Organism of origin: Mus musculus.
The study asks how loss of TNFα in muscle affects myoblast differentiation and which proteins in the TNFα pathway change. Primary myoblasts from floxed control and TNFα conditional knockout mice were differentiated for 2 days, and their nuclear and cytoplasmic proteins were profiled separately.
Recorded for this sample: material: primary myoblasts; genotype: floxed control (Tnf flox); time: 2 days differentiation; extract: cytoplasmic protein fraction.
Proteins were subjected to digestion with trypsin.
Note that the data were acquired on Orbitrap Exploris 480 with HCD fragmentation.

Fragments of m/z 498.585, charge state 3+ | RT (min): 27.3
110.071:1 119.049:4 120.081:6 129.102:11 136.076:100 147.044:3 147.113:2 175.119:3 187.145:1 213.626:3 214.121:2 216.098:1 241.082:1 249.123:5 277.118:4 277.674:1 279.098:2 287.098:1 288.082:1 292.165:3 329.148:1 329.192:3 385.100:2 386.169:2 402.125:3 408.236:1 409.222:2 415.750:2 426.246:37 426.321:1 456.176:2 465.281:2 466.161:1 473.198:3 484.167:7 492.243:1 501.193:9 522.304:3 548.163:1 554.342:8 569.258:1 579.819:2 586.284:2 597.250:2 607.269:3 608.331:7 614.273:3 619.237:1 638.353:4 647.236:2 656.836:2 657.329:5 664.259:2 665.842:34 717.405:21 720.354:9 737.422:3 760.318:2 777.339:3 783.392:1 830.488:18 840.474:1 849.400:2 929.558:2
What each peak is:
| m/z | ion |
|---|---|
| 175.119 | y1 |
| 329.192 | y3 |
| 426.246 | y4 |
| 213.626 | y4 2+ |
| 554.342 | y5 |
| 277.674 | y5 2+ |
| 717.405 | y6 |
| 830.488 | y7 |
| 415.750 | y7 2+ |
| 929.558 | y8 |
| 465.281 | y8 2+ |
| 522.304 | y9 2+ |
| 579.819 | y10 2+ |
| 608.331 | y11 2+ |
| 665.842 | y12 2+ |
| 279.098 | b2 |
| 664.259 | b6 |
| 777.339 | b7 |
| 408.236 | y4-H2O |
| 409.222 | y4-NH3 |
| 656.836 | y12-H2O 2+ |
| 657.329 | y12-NH3 2+ |
| 548.163 | b5-NH3 |
| 647.236 | b6-NH3 |
| 760.318 | b7-NH3 |
| 287.098 | int. GDN |
| 288.082 | int. N(+0.98)GD |
| 292.165 | int. YK |
| 329.148 | int. DNV |
| 386.169 | int. GDNV |
| 402.125 | int. N(+0.98)GDN |
| 136.076 | imm Y |
Call: YN(+0.98)GDNVIYKPPGR, 0.99
Modified residues: deamidation on N2; Elemental formula: C67H100N18O21; Monoisotopic mass: 1492.7310 Da; Explained intensity: 74%; Bonds covered: 11 of 12; Source protein: Endoplasmic reticulum resident protein 44 (Erp44, Q9D1Q6); Position in protein: 204-216; Measured neutral mass: 1492.733 Da; Residues whose order the peaks leave open: P11-G12